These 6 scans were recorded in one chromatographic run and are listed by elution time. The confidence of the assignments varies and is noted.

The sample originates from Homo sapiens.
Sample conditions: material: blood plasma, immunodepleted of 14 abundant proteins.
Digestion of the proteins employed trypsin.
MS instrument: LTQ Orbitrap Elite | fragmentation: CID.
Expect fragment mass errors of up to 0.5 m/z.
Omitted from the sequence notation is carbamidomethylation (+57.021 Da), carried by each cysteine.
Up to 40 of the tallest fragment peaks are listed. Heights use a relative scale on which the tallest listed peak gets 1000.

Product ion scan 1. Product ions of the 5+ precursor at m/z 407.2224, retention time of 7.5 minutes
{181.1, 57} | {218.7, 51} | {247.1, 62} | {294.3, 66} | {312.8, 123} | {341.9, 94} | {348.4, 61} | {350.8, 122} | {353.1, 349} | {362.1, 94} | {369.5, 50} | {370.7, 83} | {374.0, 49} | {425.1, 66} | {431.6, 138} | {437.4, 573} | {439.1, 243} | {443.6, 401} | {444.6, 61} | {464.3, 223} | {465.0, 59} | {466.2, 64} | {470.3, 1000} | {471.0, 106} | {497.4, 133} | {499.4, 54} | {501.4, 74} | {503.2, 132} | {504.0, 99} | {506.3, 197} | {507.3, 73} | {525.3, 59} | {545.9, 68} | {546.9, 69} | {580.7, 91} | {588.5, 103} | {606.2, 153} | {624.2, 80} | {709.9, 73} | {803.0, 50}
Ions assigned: y8++ 443.6; y9+++ +H 341.9; y10+++ +S 370.7; y12+++ +VT 437.4; y13+++ +V 470.3; b5 525.3; b6 +V 624.2; b6++ 312.8; b6-H2O or y11++ 606.2
Proposed peptide: QDPPSVVVTSHQAPGEKKK
How sure: probable
Next best: none in contention
Modifications: none
Formula: C88H146N26O29
Precursor mass error: +0.4 ppm

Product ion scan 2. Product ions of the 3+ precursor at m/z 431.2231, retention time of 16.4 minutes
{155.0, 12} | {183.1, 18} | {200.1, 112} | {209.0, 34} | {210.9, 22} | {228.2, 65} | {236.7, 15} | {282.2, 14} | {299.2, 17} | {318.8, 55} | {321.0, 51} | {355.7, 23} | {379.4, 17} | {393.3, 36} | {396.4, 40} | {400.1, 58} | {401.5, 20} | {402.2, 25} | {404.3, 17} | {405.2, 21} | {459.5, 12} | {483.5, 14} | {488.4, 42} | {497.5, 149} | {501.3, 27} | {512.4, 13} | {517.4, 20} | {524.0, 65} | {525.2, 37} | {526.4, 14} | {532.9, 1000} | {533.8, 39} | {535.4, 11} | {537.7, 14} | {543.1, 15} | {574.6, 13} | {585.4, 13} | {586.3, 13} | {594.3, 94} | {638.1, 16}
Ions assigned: y3 +VMR 405.2; y9++ 497.5; y10++ +A 532.9; b2 +VQ 228.2; a2 200.1
Proposed peptide: VQAVGGSCKVMR
How sure: uncertain
Next best: none in contention

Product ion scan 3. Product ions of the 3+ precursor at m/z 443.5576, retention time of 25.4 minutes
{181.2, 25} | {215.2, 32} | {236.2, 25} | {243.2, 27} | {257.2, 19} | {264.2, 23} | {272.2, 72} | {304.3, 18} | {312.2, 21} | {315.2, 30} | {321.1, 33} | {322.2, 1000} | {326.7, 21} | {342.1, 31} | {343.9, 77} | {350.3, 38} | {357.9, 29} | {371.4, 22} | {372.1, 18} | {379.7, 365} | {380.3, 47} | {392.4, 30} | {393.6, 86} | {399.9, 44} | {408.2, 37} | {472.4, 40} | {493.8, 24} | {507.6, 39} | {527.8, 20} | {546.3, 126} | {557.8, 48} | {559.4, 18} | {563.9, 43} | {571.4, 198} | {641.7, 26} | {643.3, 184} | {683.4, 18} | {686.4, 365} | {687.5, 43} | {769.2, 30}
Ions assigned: none made
Proposed peptide: no peptide assigned

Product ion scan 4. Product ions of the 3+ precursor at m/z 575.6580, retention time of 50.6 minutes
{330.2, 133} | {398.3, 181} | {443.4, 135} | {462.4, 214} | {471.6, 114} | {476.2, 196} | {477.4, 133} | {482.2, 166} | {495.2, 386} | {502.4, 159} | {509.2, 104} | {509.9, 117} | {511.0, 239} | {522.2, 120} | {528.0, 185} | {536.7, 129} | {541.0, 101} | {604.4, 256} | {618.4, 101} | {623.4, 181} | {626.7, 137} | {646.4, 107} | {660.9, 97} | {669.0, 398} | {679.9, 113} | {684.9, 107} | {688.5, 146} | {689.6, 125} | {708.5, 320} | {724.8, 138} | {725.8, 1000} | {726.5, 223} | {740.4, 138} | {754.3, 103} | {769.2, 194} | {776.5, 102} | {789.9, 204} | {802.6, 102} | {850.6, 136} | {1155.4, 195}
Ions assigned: y4 476.2; y6 +LV 688.5; y7 +N 802.6; y10++ +KNY 604.4; y11++ +E 669.0; y12++ +L 725.8; b5 646.4; b7++ +NY 462.4; y3-NH3 330.2; a5 618.4; b13++ or y13++ 789.9
Proposed peptide: FKLEKNYNLVESLK
How sure: secure
Next best: none in contention
Modifications: none
Formula: C80H129N19O23
Precursor mass error: +0.8 ppm

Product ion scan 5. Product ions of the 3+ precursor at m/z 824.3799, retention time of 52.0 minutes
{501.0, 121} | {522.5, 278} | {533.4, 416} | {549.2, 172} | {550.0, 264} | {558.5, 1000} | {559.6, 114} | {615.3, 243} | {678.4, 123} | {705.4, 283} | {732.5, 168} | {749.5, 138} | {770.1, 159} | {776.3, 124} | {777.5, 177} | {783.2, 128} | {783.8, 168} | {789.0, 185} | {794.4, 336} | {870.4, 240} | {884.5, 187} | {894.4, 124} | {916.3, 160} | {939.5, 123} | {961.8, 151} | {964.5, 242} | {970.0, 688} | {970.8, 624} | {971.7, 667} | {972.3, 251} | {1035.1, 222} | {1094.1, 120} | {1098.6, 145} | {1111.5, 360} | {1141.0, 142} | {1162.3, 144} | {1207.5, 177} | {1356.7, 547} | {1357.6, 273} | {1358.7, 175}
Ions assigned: y4 533.4; y6 +GD 705.4; y8 +CV 964.5; y9 +F 1111.5; y11 +NM 1356.7; y18++ 1094.1; b8++ 501.0; b9++ +D 558.5; b10++ +N 615.3; b16++ 970.0; b6-NH3 749.5; b9-NH3 1098.6; y11 13C 1357.6
Proposed peptide: RQRPEVFSDNMFCVGDETQR
How sure: probable
Next best: none in contention
Modifications: only the fixed ones
Formula: C102H159N33O35S2
Precursor mass error: +2.5 ppm

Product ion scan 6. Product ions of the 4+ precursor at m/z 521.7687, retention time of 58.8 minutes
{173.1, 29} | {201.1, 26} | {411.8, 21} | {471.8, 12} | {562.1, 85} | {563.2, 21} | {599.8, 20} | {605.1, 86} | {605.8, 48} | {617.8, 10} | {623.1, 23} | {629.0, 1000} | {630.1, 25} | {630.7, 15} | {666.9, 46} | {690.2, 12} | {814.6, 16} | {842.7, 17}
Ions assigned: y5 or b5 629.0
Proposed peptide: RRGCVSAPGALGTGDLHMTK
How sure: uncertain
Next best: none in contention